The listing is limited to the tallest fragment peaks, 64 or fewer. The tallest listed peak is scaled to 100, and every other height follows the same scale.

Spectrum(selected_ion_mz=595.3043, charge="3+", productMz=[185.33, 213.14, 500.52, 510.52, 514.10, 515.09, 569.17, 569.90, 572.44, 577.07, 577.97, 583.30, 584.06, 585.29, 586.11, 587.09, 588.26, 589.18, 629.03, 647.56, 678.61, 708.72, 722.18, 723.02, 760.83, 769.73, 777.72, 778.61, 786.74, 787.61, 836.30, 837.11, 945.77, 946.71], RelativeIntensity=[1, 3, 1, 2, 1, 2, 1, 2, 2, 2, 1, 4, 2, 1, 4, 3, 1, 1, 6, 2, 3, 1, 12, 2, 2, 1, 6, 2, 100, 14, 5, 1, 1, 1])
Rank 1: LVESVLDSAKDEYTSK (prob. 0.90)
Formula: C77H126N18O30; Matched intensity: 66%; Backbone bonds with an ion: 5 of 15; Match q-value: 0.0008; Protein match: Uncharacterized protein (SELMODRAFT_270805, D8RFE7); Precursor neutral mass: 1782.891 Da; Residues whose order the peaks leave open: L6-K16
Peak identities:
m/z 213.14: b2
m/z 629.03: y11++
m/z 678.61: y12++
m/z 722.18: y13++
m/z 786.74: y14++
m/z 836.30: y15++

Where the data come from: The sample under study is from Selaginella moellendorffii. The sample: run type: fraction series; material: green tissue; extract: native protein extract, size exclusion chromatography; fraction: SEC fraction 04. Peptides were produced with trypsin as the protease. For these measurements the instrument was Orbitrap Fusion Lumos. Fragments were measured at unit resolution, so match them within 0.5 m/z.